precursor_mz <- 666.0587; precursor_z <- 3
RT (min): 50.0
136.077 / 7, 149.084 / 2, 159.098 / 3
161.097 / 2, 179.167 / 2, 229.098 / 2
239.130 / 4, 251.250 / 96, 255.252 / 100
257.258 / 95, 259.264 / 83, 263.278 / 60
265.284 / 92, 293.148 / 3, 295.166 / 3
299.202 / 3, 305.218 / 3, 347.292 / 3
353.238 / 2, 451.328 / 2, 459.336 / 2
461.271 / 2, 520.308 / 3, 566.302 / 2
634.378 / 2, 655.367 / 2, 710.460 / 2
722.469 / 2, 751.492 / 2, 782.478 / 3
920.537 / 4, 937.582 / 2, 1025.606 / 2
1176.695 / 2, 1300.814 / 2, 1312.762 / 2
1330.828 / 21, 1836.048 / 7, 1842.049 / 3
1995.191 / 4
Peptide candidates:
1) (+304.21)-ASGYQSSQK(+304.21)K(+304.21): 0.60
Labelled peaks:
imm. Y	136.077
y1	451.328
b3	520.308

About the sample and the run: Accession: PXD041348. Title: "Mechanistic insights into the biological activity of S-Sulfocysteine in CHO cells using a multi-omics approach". The origin of the sample is Cricetulus griseus. Sample conditions: run type: fraction series; strain: CHO-K1 GS; material: cells; extract: tryptic peptides, high pH reversed-phase fraction; fraction: fraction 3. The protease used was trypsin. What were the spectra measured on? timsTOF Pro.